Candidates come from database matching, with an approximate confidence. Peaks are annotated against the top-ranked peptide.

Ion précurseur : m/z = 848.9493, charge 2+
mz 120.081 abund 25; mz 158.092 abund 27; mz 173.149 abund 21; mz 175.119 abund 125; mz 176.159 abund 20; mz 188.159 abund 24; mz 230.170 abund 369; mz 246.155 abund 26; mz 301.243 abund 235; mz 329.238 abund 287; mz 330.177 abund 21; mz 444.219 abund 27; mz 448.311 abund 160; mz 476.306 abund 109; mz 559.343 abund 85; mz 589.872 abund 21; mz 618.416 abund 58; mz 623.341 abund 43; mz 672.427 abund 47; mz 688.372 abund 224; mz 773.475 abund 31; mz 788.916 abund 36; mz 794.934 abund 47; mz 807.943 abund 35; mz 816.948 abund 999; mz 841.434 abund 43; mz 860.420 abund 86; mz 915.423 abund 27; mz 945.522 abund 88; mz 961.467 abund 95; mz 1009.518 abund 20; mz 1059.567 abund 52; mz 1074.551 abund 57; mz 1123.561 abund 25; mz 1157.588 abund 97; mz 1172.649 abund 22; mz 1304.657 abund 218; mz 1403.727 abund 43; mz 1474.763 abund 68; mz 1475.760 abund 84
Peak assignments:
precursor-CH4SO^2 816.95
tag ion 230.17
b1 329.24
a1 301.24
y6 688.37
y12-CH4SO 1304.66
a2 448.31
y1 175.12
b2 476.31
y11-CH4SO 1157.59
y9 961.47
b7-CH4SO 945.52
y8 860.42
b3-CH4SO 559.34
y10 1074.55
b8-CH4SO 1059.57
b4-CH4SO 672.43
b3 623.34
b5-CH4SO 773.48
y4-NH3 444.22
y1-NH3 158.09
y2 246.16
b8 1123.56
Imm-F 120.08
b9-CH4SO 1172.65
y3-NH3 330.18
b7 1009.52
Rank 1: [TMT6plex]-VFM[Oxidation]ITGDNINTAR (prob. 99%)
Mods: a TMT 6/10/11-plex tag on the N-terminus and oxidation on M3; Theoretical neutral mass: 1695.8817 Da; Precursor error: +1.4 ppm; Cleavages seen: 9 of 12; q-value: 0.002; Measured neutral mass: 1695.884 Da; Order not shown by the fragments: G6-D7, I9-T11

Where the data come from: Species: Plasmodium falciparum. The sample: material: schizont-infected erythrocytes; genotype: PfAIP-2xFKBP-GFP with mCherry-FRB-BirA* ligase; extract: streptavidin enrichment of biotinylated proteins; method: TMT labelling, nanoLC-MS/MS Q Exactive Plus, positive DDA; mixed samples: rapalog-treated and untreated. enzyme=trypsin.